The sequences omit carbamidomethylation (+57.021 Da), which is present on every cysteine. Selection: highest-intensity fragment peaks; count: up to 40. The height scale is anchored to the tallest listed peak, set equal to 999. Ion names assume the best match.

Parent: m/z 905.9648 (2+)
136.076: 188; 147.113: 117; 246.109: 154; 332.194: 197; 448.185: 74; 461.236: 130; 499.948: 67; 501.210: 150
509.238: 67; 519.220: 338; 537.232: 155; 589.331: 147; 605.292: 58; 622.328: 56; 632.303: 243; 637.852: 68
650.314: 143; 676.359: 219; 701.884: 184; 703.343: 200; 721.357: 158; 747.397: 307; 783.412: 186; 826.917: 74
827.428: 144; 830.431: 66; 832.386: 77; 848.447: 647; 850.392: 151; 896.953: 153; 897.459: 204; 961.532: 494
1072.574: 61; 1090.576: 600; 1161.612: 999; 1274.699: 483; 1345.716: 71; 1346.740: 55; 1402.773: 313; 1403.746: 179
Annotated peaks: y1 +K = 147.113; y3 +GQ = 332.194; y4 +E = 461.236; y5 +K = 589.331; y6 +S = 676.359; y7 +A = 747.397; y8 +T = 848.447; y9 +I = 961.532; y10 +E = 1090.576; y11 +A = 1161.612; y12 +L = 1274.699; y12++ = 637.852; y14++ +GA = 701.884; y15++ +Y = 783.412; b3 +TGS = 246.109; b6 +YGA = 537.232; b7 +L = 650.314; b8 +A = 721.357; b9 +E = 850.392; y8-H2O = 830.431; y10-H2O = 1072.574; b5-H2O = 448.185; b6-H2O = 519.220; b7-H2O = 632.303; b8-H2O = 703.343; b9-H2O = 832.386; a6 = 509.238; precursor-H2O++ = 896.953; precursor-NH3++ = 897.459; immonium Y = 136.076
Leading candidate: TGSYGALAEITASKEGQK - confident, 99%
Modified residues: none | Theoretical neutral mass: 1809.9109 Da | Bond coverage: 13 of 17 | From protein: Protein phosphatase 1 regulatory subunit 12A (PPP1R12A, O14974) | Protein's organism: Homo sapiens | Neutral mass: 1809.915 Da

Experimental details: organism=Homo sapiens. Sample conditions: strain: HEK293T; medium: DMEM with 10% fetal calf serum and 2 mM glutamine; method: Q Exactive, HCD, label-free. Proteolytic enzyme: trypsin. MS2 fragmentation method: HCD.